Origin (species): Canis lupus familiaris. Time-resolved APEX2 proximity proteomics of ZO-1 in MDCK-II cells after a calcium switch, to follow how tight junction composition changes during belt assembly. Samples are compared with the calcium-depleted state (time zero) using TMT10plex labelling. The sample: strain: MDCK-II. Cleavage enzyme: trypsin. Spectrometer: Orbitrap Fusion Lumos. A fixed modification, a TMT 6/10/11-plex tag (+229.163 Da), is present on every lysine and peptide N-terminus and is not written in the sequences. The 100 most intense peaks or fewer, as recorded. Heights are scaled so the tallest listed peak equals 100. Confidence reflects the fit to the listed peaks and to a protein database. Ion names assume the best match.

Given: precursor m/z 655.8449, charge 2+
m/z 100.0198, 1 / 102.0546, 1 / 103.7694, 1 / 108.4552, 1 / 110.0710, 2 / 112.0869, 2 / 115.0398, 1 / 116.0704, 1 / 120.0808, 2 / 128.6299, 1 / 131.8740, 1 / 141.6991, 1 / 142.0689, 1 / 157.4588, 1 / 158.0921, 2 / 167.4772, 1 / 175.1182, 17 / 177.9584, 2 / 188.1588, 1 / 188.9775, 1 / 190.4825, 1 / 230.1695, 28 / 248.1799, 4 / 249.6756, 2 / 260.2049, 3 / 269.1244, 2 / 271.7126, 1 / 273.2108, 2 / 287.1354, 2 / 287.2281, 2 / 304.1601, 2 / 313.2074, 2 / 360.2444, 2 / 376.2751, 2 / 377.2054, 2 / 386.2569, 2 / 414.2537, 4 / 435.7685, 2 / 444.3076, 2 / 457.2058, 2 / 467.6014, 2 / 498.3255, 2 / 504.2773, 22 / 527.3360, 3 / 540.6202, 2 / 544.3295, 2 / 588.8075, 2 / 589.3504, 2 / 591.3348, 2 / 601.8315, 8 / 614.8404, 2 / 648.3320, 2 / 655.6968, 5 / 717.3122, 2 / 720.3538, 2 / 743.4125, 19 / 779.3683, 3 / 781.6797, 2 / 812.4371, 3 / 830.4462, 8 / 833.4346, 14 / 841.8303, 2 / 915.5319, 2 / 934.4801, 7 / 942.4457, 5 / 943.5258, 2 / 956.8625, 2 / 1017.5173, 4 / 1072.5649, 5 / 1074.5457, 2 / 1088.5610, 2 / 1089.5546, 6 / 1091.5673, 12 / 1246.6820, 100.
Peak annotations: imm. E 102.0546; imm. R-17 112.0869; y1-17 158.0921; y1 175.1182; tag ion 230.1695; y2-17 287.1354; y2 304.1601; b1 377.2054; b2-64 414.2537; y4 504.2773; b3-64 527.3360; b3 591.3348; y6 720.3538; b5-64 743.4125; b6-64 830.4462; y7 833.4346; y8 934.4801; b7-64 943.5258; b8-64 1072.5649
Call: M[+15.9949]TLTDSIER (confidence 99%)
Modified residues: oxidation on M1; Mass error: +0.1 ppm; Order not fixed by the main ion series: T4-D5, S6-I7